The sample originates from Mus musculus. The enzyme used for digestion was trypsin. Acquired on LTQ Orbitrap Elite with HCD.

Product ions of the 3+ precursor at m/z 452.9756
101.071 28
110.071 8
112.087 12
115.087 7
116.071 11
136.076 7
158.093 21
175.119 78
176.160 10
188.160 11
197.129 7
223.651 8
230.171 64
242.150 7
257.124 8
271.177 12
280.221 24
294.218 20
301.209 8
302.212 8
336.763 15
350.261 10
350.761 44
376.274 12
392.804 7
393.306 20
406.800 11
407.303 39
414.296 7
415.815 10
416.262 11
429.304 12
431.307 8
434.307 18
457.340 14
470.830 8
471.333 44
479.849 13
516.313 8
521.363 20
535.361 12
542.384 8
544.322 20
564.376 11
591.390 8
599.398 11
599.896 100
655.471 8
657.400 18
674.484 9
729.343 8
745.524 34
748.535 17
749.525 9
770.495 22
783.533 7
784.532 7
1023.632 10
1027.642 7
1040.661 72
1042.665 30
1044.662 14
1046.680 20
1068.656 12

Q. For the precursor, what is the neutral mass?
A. 1355.905 Da, obtained as 3 × (m/z − 1.00728).

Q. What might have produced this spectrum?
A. (+229.16)-K(+229.16)LIQQLR
Certainty: probable

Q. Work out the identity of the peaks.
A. 175.119 [y1], 230.171 [cleaved tag], 471.333 [b4²⁺], 350.761 [b2²⁺], 407.303 [b3²⁺], 101.071 [Q immonium], 770.495 [y6], 158.093 [y1-NH3], 544.322 [y4], 294.218 [b1²⁺], 657.400 [y5], 271.177 [y2-NH3], 112.087 [R-NH3 immonium], 535.361 [b5²⁺], 416.262 [y3]

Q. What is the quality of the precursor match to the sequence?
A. The error is +2.3 ppm, given a calculated m/z of 452.9746.

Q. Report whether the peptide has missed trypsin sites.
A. 1 (after K1).

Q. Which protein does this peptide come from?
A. RNA cytidine acetyltransferase (Nat10, Q8K224), residues 426 to 432 (shared; other genes: 4).

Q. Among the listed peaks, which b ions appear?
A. b1, b2, b3, b4 and b5.